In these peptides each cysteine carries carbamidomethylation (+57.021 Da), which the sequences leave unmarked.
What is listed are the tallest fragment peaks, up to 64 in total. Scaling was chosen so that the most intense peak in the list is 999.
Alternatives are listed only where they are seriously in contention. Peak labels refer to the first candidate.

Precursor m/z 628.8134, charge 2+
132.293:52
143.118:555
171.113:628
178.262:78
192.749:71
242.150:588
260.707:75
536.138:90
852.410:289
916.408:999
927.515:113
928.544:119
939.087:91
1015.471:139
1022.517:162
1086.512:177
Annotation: y8 916.41 | y9 +V 1015.47 | y10 +A 1086.51 | b2 +AV 171.11 | b3 +A 242.15 | y8-CH4SO 852.41 | y10-CH4SO 1022.52 | a2 143.12
Best match: AVAVSGEYVM[Oxidation]SK (90%)
Modifications: oxidation on M10
Precursor error: +0.3 ppm
Intensity explained: 84%
Backbone bonds with an ion: 3 of 11
Precursor neutral mass: 1255.612 Da
Order taken from the database: A1-V2, S5-K12

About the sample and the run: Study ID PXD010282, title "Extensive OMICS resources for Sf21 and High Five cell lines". The study covers Spodoptera frugiperda and Trichoplusia ni. Experimental condition: strain: High Five; material: cells; extract: tryptic peptides, high pH reversed-phase prefractionated; method: MaxQuant Andromeda peak list, HCD FTMS. The digestion used trypsin. The peak lists were processed by MaxQuant, which moves fragments of known charge to their 1+ m/z.